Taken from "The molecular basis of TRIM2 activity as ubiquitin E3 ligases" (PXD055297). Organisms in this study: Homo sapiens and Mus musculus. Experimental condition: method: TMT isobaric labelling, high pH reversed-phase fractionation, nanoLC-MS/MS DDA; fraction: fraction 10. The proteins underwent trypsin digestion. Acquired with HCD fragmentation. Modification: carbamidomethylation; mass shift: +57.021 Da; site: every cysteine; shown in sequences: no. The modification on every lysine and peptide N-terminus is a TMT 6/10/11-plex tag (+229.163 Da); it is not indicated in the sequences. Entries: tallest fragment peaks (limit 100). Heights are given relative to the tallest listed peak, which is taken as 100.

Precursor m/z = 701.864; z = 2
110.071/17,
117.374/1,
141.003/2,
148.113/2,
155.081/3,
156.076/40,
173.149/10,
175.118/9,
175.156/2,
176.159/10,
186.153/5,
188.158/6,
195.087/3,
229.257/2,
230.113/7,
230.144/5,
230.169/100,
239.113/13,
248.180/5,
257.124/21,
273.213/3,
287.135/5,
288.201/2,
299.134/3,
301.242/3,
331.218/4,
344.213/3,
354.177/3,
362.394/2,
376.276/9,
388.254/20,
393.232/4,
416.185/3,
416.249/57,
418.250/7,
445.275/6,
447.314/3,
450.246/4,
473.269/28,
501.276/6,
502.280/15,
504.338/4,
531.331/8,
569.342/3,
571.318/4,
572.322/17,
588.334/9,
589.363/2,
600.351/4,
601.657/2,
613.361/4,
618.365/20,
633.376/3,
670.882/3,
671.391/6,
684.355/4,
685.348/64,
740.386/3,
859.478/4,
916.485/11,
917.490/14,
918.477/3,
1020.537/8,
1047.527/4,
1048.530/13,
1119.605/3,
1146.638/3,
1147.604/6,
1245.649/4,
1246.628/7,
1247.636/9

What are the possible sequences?
TSLSPGSGMVTH
Est. probability: 99%

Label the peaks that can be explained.
110.071 (imm H), 156.076 (y1), 230.169 (whole tag), 239.113 (y2-H2O), 257.124 (y2), 299.134 (internal-PGSG), 331.218 (b1), 418.250 (b2), 531.331 (b3), 600.351 (b4-H2O), 618.365 (b4), 859.478 (b7), 916.485 (b8), 1047.527 (b9), 1247.636 (b11)

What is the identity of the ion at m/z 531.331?
At m/z 531.331 the ion is b3, which denotes the first 3 residues (TSL), charge 1+.

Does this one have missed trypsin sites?
Missed sites: 0.